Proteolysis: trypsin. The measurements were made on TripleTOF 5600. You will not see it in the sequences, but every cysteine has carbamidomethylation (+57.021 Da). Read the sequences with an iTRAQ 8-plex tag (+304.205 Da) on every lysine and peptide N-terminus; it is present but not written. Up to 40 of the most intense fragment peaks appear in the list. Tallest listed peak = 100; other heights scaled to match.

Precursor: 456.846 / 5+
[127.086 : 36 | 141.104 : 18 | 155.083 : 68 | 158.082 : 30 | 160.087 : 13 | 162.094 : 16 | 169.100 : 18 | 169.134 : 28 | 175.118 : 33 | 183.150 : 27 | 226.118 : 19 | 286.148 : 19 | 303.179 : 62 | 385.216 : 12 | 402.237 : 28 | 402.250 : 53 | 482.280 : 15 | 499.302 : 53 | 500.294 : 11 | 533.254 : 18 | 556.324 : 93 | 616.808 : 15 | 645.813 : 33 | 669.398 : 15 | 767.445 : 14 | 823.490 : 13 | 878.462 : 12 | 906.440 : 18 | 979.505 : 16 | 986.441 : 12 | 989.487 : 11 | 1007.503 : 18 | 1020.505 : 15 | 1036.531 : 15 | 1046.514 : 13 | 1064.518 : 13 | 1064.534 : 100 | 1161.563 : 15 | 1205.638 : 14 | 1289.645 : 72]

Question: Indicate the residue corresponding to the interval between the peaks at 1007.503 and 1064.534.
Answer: For a gap of 57.031, the match is glycine (G), with residue mass 57.021.

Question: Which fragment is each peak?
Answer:
ion	m/z
y1	175.118
y3	303.179
y4	402.250
y5	499.302
y6	556.324
y7	669.398
y9	823.490
b7	1007.503
b8	1064.534
b9	1161.563
b10^2	616.808
b11	1289.645
y3-17	286.148
y4-17	385.216
y5-17	482.280
b7-18	989.487
b8-18	1046.514
internal GP-28	127.086
internal PA-28	141.104
internal GP	155.083
internal PA	169.100
internal GPA	226.118

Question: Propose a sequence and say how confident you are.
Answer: SGDRGETGPAGPAGPIGPVGAR
Confidence: confident, 99%
Other contenders: none

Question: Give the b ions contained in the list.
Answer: b7, b8, b9, b10 and b11.

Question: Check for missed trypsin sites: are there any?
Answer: 1 found, after R4.

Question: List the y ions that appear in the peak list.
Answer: y1, y3, y4, y5, y6, y7 and y9.